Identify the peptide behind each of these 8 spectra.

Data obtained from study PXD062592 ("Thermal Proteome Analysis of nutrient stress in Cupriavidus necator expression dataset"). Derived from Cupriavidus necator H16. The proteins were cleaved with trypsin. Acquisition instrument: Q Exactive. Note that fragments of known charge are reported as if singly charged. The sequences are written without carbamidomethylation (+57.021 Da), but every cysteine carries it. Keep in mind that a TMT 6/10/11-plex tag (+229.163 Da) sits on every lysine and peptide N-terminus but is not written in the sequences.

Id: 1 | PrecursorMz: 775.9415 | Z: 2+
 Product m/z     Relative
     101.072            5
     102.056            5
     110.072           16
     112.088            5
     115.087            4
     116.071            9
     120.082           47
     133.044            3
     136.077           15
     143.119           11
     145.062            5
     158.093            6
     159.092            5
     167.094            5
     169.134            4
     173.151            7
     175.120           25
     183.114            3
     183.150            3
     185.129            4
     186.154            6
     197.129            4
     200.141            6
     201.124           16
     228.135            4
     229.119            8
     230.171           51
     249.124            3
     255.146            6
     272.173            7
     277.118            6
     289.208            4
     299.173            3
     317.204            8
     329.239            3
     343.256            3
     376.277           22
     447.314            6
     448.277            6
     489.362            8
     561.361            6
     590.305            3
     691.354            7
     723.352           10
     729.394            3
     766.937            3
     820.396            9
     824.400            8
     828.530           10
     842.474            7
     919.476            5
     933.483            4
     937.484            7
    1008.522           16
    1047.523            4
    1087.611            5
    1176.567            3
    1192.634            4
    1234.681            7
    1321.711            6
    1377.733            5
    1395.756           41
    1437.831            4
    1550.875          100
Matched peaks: {"immonium R-NH3": 112.088, "immonium F": 120.082, "y1-NH3+": 158.093, "y1+": 175.120, "whole tag": 230.171, "a1+": 289.208, "b1+": 317.204, "b5+": 723.352, "precursor-H2O++": 766.937, "b6+": 824.400, "y8+": 828.530, "b7-H2O+": 919.476, "b7+": 937.484, "b8+": 1008.522, "y11+": 1087.611, "b10+": 1192.634, "y12+": 1234.681, "precursor+": 1550.875}
Peptide: SFGSDTLALALAR
Estimated probability: 99%

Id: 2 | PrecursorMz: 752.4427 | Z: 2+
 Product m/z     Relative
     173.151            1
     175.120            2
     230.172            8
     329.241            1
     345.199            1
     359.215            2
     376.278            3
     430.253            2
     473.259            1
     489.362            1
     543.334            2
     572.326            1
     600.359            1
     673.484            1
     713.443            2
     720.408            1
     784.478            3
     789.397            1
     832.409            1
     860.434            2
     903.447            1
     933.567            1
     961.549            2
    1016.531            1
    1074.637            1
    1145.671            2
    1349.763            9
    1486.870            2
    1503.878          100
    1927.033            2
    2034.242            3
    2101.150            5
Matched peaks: {"y1+": 175.120, "whole tag": 230.172, "b1+": 359.215, "b2+": 430.253, "b3+": 543.334, "b4+": 600.359, "b5+": 713.443, "y6+": 720.408, "b6+": 784.478, "y9+": 961.549, "y10+": 1074.637, "y11+": 1145.671, "precursor+": 1503.878}
Peptide: EALGLAPSTLFR
Estimated probability: 90%

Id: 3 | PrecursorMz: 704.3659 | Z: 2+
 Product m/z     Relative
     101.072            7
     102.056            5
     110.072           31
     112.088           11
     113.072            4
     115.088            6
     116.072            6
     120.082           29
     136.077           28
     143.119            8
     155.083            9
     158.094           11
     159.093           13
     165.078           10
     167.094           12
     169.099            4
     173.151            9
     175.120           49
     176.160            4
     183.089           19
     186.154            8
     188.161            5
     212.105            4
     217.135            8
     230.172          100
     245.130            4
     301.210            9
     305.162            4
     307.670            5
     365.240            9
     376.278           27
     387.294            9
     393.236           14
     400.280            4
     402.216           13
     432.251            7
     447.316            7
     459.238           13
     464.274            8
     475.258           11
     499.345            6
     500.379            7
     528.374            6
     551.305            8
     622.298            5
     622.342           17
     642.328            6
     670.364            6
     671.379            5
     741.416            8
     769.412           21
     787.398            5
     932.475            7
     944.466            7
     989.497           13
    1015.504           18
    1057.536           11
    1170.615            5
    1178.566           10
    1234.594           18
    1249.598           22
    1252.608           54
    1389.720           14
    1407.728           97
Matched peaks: {"immonium R-NH3": 112.088, "immonium F": 120.082, "immonium Y": 136.077, "y1-NH3+": 158.094, "y1+": 175.120, "whole tag": 230.172, "y2-NH3+": 305.162, "a1+": 365.240, "b1+": 393.236, "y3-NH3+": 402.216, "y4-NH3+": 459.238, "b2+": 464.274, "b3+": 551.305, "y5-NH3+": 622.298, "b4+": 622.342, "a5+": 741.416, "b5+": 769.412, "b6+": 932.475, "y8+": 944.466, "b7+": 989.497, "y9+": 1015.504, "precursor+": 1407.728}
Peptide: YASAFYGPFR
Estimated probability: 99%

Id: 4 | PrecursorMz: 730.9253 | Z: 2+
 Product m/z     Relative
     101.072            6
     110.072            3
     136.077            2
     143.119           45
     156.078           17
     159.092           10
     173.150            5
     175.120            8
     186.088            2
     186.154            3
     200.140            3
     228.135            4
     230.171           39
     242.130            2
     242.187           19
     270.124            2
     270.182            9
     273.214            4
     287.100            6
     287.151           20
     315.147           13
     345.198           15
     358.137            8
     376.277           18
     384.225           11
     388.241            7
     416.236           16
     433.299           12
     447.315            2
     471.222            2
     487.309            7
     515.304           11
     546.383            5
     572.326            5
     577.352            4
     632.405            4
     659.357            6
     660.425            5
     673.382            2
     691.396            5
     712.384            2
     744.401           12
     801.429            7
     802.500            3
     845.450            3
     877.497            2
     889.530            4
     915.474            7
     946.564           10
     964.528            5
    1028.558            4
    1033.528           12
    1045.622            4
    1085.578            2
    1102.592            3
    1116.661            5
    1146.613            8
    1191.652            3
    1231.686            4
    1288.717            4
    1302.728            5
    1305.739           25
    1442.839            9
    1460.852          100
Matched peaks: {"internal-AVG": 228.135, "whole tag": 230.171, "b1+": 345.198, "y1+": 376.277, "a2+": 388.241, "b2+": 416.236, "y2+": 433.299, "a3+": 487.309, "b3+": 515.304, "y3+": 546.383, "b4+": 572.326, "b5+": 659.357, "y4+": 660.425, "b6-H2O+": 712.384, "b7+": 801.429, "y6+": 802.500, "y7+": 889.530, "b8+": 915.474, "b9+": 1028.558, "y9+": 1045.622, "b10+": 1085.578, "y10+": 1116.661, "precursor+": 1460.852}
Peptide: DAVGSAANLGK
Estimated probability: 99%

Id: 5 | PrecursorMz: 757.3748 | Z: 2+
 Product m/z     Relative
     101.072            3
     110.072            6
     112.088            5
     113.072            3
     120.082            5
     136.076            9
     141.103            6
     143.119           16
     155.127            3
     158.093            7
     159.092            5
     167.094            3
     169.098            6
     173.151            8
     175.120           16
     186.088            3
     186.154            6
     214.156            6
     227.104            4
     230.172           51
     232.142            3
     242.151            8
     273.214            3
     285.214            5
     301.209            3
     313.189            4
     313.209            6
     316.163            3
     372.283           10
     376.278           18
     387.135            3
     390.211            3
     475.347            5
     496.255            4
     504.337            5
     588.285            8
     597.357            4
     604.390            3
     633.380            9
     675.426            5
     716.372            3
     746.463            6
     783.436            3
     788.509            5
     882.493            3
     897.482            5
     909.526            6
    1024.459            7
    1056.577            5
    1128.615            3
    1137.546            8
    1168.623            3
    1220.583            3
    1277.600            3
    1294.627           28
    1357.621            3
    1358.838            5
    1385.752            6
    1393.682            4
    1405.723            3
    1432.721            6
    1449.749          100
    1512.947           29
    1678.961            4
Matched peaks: {"immonium R-NH3": 112.088, "immonium Y": 136.076, "y1-NH3+": 158.093, "immonium W": 159.092, "y1+": 175.120, "whole tag": 230.172, "y2+": 232.142, "y3-NH3+": 316.163, "y4+": 390.211, "b4-CH4SO+": 597.357, "b5-CH4SO+": 783.436, "b6-CH4SO+": 897.482, "y9+": 1024.459, "y10+": 1137.546}
Peptide: M[Oxidation]IGNWNYGTGR
Estimated probability: 90%

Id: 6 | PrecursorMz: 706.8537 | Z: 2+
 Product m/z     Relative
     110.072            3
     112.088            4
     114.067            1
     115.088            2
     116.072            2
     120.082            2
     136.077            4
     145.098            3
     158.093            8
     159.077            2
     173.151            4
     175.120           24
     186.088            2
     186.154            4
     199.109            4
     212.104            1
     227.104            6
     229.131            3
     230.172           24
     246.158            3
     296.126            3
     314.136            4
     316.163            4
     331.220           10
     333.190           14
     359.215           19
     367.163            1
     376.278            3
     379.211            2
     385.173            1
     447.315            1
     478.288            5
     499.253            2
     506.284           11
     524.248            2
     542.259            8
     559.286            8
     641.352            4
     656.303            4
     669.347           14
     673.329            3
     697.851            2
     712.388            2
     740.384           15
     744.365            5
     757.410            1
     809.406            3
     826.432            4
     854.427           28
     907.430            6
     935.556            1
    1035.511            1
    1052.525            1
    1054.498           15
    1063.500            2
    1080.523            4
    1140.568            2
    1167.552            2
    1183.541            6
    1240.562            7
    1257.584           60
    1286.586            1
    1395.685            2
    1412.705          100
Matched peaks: {"immonium R-NH3": 112.088, "immonium F": 120.082, "immonium Y": 136.077, "y1-NH3+": 158.093, "internal-SA": 159.077, "y1+": 175.120, "internal-AN": 186.088, "internal-PE-CO": 199.109, "internal-NP": 212.104, "internal-PE": 227.104, "y2-NH3+": 229.131, "whole tag": 230.172, "y2+": 246.158, "internal-PES-H2O": 296.126, "internal-PES": 314.136, "y3-NH3+": 316.163, "a1+": 331.220, "y3+": 333.190, "b1+": 359.215, "internal-PESA": 385.173, "a2+": 478.288, "b2+": 506.284, "y5-NH3+": 542.259, "y5+": 559.286, "a3+": 641.352, "y6-NH3+": 656.303, "b3+": 669.347, "y6+": 673.329, "precursor-H2O++": 697.851, "a4+": 712.388, "b4+": 740.384, "y7+": 744.365, "a5+": 826.432, "b5+": 854.427, "y8+": 907.430, "a7+": 1052.525, "y9+": 1054.498, "b7-NH3+": 1063.500, "b7+": 1080.523, "b8+": 1167.552, "precursor+": 1412.705}
Peptide: EFYANPESAR
Estimated probability: 99%

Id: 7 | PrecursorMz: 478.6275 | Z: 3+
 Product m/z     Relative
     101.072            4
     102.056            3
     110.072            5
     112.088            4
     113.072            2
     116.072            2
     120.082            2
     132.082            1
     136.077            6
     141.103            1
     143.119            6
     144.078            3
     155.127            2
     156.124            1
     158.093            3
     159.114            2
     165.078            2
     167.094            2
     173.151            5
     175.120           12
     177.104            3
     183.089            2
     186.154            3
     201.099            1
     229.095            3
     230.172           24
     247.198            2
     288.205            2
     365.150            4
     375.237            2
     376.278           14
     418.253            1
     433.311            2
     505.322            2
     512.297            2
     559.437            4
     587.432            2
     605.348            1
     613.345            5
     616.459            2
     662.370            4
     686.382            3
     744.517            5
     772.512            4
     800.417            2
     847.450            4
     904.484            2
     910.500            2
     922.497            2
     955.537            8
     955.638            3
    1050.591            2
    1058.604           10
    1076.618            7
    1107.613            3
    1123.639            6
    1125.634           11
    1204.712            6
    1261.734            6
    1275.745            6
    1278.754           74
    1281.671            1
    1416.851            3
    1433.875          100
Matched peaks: {"immonium Q": 101.072, "whole tag": 230.172, "y1+": 376.278, "a1+": 559.437, "b1+": 587.432, "y4+": 605.348, "a2+": 616.459, "y5+": 662.370, "a3+": 744.517, "b3+": 772.512, "y7+": 847.450, "b7+": 1058.604, "precursor+": 1433.875}
Peptide: KGQGGGDK
Estimated probability: 90%

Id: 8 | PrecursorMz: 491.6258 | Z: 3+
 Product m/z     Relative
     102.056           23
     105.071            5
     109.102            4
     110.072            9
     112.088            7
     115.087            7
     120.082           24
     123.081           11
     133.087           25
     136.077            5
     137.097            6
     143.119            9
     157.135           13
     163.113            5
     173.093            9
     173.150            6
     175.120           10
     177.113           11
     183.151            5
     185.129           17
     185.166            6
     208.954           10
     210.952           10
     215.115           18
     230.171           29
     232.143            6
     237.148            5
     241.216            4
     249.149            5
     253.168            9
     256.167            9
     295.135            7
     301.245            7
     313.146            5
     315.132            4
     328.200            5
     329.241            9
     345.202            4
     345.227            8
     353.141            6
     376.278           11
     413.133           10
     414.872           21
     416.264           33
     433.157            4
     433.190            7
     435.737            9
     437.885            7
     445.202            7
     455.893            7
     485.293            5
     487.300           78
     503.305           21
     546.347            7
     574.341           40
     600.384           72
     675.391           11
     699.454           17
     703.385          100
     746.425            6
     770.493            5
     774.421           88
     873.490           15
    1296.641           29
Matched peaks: {"immonium E": 102.056, "immonium R-NH3": 112.088, "internal-LA-CO": 157.135, "internal-LA": 185.129, "y2-NH3+": 215.115, "whole tag": 230.171, "y2+": 232.143, "internal-LAA": 256.167, "a1+": 301.245, "y3-NH3+": 328.200, "b1+": 329.241, "y3+": 345.227, "b3-H2O+": 485.293, "y5+": 487.300, "b3+": 503.305, "a4+": 546.347, "b4+": 574.341, "y6+": 600.384, "a5+": 675.391, "y7+": 699.454, "b5+": 703.385, "a6+": 746.425, "y8+": 770.493, "b6+": 774.421, "b7+": 873.490}
Peptide: VSSAEAVLAALRG
Estimated probability: 99%